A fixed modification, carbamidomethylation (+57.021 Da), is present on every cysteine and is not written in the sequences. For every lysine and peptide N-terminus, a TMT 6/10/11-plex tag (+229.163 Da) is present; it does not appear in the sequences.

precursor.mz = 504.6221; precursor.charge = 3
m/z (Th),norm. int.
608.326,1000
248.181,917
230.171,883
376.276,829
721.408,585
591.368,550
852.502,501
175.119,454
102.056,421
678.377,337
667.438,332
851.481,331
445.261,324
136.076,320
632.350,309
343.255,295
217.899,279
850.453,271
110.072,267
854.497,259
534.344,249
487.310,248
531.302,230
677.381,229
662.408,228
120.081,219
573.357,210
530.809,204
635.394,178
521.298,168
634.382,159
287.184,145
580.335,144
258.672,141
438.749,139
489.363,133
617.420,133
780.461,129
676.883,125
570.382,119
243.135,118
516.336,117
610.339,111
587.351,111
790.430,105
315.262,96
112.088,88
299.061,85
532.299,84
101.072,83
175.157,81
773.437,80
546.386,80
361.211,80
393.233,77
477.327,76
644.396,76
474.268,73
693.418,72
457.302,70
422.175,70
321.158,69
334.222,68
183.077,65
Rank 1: GSAYLEAGGTK (prob. 99%)
Monoisotopic mass: 1510.8397 Da
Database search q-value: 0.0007
Taxon: Rattus norvegicus
Measured neutral mass: 1510.844 Da
Residues whose order the peaks leave open: G1-A3
Peak labels: y1 376.276; y2 477.327; y3 534.344; y4 591.368; y5 662.408; b3 445.261; b4 608.326; b5 721.408; b6 850.453; y3-H2O 516.336; y3-H2O 2+ 258.672; y4-H2O 573.357; y4-H2O 2+ 287.184; y5-H2O 644.396; y6-H2O 773.437; a5 693.418; Imm-E 102.056; Imm-Y 136.076; intact tag 230.171

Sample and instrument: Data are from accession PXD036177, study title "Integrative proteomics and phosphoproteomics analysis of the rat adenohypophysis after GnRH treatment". The specimen is from Rattus norvegicus. Conditions of this sample: material: adenohypophysis; multiplexed conditions: negative control and GnRH (gonadorelin) treated. The enzyme used for digestion was trypsin. MS2 spectra: HCD, acquired on Q Exactive HF.